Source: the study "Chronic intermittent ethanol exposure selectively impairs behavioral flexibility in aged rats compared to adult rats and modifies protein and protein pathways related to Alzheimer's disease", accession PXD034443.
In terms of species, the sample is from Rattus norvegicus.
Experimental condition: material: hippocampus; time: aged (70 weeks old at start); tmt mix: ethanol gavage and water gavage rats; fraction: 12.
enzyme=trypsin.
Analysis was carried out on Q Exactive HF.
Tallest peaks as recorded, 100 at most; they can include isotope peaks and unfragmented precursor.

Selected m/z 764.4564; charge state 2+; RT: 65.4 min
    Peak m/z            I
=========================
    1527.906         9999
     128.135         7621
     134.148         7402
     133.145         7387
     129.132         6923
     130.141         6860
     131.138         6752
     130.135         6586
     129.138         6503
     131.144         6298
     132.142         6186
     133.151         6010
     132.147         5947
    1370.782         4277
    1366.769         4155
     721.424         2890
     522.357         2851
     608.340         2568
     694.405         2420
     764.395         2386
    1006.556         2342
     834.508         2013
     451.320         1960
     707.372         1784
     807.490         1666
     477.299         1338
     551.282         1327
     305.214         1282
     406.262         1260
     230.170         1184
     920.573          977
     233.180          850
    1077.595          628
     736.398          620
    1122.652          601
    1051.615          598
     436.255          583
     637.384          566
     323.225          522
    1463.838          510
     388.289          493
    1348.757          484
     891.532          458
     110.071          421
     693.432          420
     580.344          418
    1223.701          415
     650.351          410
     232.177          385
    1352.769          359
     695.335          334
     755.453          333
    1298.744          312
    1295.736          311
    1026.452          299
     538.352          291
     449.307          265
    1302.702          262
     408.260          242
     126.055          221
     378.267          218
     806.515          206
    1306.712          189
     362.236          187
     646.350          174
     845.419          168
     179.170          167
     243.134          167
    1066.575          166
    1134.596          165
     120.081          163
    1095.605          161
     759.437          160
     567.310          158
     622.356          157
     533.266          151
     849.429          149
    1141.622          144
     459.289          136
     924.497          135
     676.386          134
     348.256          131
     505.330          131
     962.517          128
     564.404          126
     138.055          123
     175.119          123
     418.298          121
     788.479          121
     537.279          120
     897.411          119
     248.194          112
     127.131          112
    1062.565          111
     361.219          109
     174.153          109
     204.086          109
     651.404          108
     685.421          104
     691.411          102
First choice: [TMTpro]-TAMLLGDAK[TMTpro] [0.99]
PTMs: a TMTpro tag on the N-terminus and a TMTpro tag on K9
Theoretical neutral mass: 1526.8987 Da
Precursor mass error: -0.3 ppm
Source protein: proton-translocating NAD(P)(+) transhydrogenase (Nnt, A0A8I6A0P0)
Location: 1117-1125
Protein's organism: Rattus norvegicus
Order not fixed by the main ion series: none
Annotation:
1527.906	p
128.135	reporter ion
134.148	reporter ion
133.145	reporter ion
129.132	reporter ion
130.141	reporter ion
131.138	reporter ion
130.135	reporter ion
129.138	reporter ion
131.144	reporter ion
132.142	reporter ion
133.151	reporter ion
132.147	reporter ion
721.424	b4
522.357	y2
608.340	b3
694.405	y4
1006.556	b7
834.508	b5
451.320	y1
807.490	y5
477.299	b2
305.214	cleaved tag
406.262	b1
920.573	y6
1077.595	b8
1122.652	y8
1051.615	y7
637.384	y3
891.532	b6
693.432	a4
580.344	a3
755.453	p-H2O++
449.307	a2
378.267	a1
806.515	a5
459.289	b2-H2O
505.330	y2-NH3
127.131	reporter ion